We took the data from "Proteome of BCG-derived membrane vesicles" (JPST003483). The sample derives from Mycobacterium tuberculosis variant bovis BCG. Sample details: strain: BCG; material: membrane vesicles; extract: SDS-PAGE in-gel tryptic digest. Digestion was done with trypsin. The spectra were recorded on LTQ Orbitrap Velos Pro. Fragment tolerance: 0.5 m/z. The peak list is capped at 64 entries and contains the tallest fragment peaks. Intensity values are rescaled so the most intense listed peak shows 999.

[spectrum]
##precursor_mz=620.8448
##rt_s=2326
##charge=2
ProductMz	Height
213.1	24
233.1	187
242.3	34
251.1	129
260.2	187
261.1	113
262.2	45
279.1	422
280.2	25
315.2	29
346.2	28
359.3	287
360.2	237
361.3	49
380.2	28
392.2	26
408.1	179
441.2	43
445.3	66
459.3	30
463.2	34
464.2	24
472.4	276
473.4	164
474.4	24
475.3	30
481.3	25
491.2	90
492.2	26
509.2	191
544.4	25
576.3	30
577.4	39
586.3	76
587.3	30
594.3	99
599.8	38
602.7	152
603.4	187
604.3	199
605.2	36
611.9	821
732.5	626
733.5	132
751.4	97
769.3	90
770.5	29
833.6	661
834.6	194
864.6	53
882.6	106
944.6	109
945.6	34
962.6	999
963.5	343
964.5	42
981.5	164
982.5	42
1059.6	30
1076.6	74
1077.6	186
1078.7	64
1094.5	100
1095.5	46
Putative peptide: YDETLFLVLK (prob. 99%)
Modifications: none
Theoretical neutral mass: 1239.6751 Da
Precursor error: -0.0 ppm
Share of listed intensity explained: 80%
Cleavages seen: 8 of 9
Fragment ions:
260.2 → y2
359.3 → y3
472.4 → y4
732.5 → y6
833.6 → y7
962.6 → y8
1077.6 → y9
279.1 → b2
408.1 → b3
509.2 → b4
769.3 → b6
882.6 → b7
981.5 → b8
1094.5 → b9
242.3 → y2-H2O
944.6 → y8-H2O
1059.6 → y9-H2O
491.2 → b4-H2O
604.3 → b5-H2O
751.4 → b6-H2O
864.6 → b7-H2O
1076.6 → b9-H2O
251.1 → a2
380.2 → a3
481.3 → a4
594.3 → a5
611.9 → prec-H2O²⁺
492.2 → b4-H2O 13C
605.2 → b5-H2O 13C
733.5 → y6 13C
770.5 → b6 13C
834.6 → y7 13C
963.5 → y8 13C
982.5 → b8 13C
1078.7 → y9 13C
1095.5 → b9 13C